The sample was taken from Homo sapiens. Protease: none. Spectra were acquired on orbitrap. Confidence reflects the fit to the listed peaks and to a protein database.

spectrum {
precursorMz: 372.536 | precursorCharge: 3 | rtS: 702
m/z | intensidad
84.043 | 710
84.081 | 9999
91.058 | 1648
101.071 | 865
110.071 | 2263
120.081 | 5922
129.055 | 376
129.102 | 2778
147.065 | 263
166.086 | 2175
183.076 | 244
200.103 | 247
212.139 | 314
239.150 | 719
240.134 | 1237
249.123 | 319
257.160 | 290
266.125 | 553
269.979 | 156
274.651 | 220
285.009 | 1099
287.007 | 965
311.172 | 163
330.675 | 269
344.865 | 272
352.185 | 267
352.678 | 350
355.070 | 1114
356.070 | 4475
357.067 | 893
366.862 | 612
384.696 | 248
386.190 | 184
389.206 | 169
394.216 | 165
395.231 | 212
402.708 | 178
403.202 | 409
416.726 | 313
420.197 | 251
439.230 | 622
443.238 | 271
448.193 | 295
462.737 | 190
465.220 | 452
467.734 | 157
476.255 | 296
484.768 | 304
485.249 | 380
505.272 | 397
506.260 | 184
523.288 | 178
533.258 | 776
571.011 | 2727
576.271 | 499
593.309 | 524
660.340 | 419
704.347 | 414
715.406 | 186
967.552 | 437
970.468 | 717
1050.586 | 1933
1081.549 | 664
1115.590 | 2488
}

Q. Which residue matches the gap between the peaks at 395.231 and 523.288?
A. gap=128.057; residue=glutamine (Q); residue mass=128.059

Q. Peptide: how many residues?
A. 9 residues in total.

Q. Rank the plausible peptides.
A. {"KQAQHQKTF": "99%"}

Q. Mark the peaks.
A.
ion	m/z
y1	166.086
y3	395.231
y4	523.288
y5	660.340
y5++	330.675
b2	257.160
b5	593.309
y2-H2O	249.123
y4-H2O	505.272
y4-NH3	506.260
y6-NH3++	386.190
y8-NH3	970.468
y8-H2O++	485.249
b2-H2O	239.150
b2-NH3	240.134
b2-H2O++	120.081
b3-NH3	311.172
b4-NH3	439.230
b6-NH3	704.347
b6-H2O++	352.185
b6-NH3++	352.678
b7-NH3++	416.726
parent-NH3+++	366.862
parent	1115.590
internal HQK	394.216
internal QAQH	465.220
imm(Q-NH3)	84.043
imm(K-NH3)	84.081
imm(Q)	101.071
imm(H)	110.071

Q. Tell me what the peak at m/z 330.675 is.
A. Ion y5++ is the peak at m/z 330.675: the last 5 residues (HQKTF), charge 2+.

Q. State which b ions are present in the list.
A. b2 and b5.

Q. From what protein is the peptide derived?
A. Exocyst complex component 6 (EXOC6, Q8TAG9), residues 220 to 228.

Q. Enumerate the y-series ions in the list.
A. y1, y3, y4 and y5.